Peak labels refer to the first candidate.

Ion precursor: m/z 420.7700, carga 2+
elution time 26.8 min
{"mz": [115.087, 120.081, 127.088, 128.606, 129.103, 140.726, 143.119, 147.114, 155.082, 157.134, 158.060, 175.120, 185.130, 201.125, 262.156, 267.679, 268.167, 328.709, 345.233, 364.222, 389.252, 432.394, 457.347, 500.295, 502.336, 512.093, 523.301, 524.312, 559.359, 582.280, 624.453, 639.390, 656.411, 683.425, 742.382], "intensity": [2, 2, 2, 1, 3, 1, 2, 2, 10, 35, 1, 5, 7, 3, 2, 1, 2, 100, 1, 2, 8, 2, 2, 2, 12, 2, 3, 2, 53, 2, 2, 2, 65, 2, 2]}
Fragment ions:
* 175.120 = y1
* 389.252 = y3
* 502.336 = y4
* 559.359 = y5
* 656.411 = y6
* 328.709 = y6(2+)
* 185.130 = b2
* 639.390 = y6-17
* 157.134 = a2
* 127.088 = internal PG-28
* 155.082 = internal PG
* 268.167 = internal IPG
Likeliest peptide: AIPGLTLR [50%]; alternatively AIPGLTIR [50%]
Precursor neutral mass: 839.525 Da

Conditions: This one is from Desulfofundulus sp. TPOSR. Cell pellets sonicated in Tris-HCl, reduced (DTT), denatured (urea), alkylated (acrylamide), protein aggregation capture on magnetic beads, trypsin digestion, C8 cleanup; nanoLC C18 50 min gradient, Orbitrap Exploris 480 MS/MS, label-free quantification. Conditions of this sample: strain: TPOSR (DSM 110707); genome: GCF_011393055.1; material: cells; treatment: lactate (20 mM) as electron donor; time: mid-exponential phase. Peptides were generated by digestion with trypsin. MS2 spectra: HCD, acquired on Orbitrap Exploris 480.